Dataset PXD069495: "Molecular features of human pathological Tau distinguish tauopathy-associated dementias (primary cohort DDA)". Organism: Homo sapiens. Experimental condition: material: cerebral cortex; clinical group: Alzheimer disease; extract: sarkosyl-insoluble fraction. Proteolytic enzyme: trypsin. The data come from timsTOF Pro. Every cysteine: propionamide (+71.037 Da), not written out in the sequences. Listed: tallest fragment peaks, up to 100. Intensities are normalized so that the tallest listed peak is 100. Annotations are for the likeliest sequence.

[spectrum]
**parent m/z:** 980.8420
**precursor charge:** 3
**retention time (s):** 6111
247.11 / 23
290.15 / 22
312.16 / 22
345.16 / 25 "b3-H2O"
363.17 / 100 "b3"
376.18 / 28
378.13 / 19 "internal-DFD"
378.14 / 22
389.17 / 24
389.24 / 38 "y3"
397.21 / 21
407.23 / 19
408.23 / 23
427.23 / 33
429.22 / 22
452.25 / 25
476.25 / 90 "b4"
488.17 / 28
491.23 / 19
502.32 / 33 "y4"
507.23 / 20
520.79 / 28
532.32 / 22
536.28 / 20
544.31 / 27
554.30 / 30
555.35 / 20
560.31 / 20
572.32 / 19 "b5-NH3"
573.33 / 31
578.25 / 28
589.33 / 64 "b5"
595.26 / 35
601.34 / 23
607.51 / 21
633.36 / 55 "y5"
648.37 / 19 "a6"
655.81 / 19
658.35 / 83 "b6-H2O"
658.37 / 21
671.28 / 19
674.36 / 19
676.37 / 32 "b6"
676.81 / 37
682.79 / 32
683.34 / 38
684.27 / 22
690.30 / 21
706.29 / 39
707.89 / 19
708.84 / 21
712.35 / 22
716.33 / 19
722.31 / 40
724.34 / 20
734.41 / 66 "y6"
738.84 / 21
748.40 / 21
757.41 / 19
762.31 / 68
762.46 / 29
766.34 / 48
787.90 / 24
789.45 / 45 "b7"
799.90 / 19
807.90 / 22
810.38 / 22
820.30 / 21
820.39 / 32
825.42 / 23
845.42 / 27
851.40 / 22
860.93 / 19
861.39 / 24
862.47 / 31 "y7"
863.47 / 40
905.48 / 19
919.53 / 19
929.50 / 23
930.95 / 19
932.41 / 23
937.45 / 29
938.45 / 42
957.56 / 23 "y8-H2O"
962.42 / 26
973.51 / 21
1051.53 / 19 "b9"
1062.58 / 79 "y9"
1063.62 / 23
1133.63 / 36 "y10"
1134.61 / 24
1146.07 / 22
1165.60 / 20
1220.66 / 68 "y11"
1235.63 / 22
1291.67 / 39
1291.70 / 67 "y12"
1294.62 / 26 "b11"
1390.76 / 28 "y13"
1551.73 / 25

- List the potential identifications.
  FSQILSLDFDQAGQVASASIQTMLLEK (confidence 0.99)

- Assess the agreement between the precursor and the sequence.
  Theoretical m/z 980.8390; mass error +3.1 ppm.

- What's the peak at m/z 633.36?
  The ion y5 accounts for m/z 633.36: the last 5 residues (MLLEK), charge 1+.

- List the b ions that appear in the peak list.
  b3, b4, b5, b6, b7, b9 and b11.